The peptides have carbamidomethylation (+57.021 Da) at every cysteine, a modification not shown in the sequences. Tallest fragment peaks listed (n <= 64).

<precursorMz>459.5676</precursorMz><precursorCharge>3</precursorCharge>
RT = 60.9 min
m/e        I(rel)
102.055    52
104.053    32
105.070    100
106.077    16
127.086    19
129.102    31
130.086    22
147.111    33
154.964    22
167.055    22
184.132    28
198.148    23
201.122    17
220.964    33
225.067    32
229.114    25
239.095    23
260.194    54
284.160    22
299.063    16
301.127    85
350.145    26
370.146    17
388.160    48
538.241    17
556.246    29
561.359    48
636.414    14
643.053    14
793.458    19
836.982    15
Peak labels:
301.127 b2
260.194 y2
102.055 Imm-E
388.160 b3
561.359 y5
147.111 y1
104.053 Imm-M
129.102 y1-H2O
556.246 b5
130.086 y1-NH3
201.122 int(SL)
370.146 b3-H2O
538.241 b5-H2O
Shortlist:
1. YHSPAEMTSLLK (0.99)
Mods: none; Monoisotopic mass: 1375.6806 Da; Matched intensity: 51%; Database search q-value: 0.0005; Protein match: Polysaccharide pyruvyl transferase domain-containing protein (SP_0355, A0A0H2UNJ0); Residues: 252-263; Precursor neutral mass: 1375.681 Da

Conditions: The specimen is from Streptococcus pneumoniae TIGR4. The study checks for ribosomal protein bL27 and its N-terminal processing in purified 70S ribosomes of Streptococcus pneumoniae. Ribosomes from wild-type TIGR4 are compared with those from a TIGR4 mutant lacking the Prp protease, one run each. Sample details: strain: TIGR4; material: purified 70S ribosome; genotype: wild type; extract: in-gel trypsin digest, three gel slices. Enzyme used for proteolysis: trypsin. Instrument of acquisition: Q Exactive HF.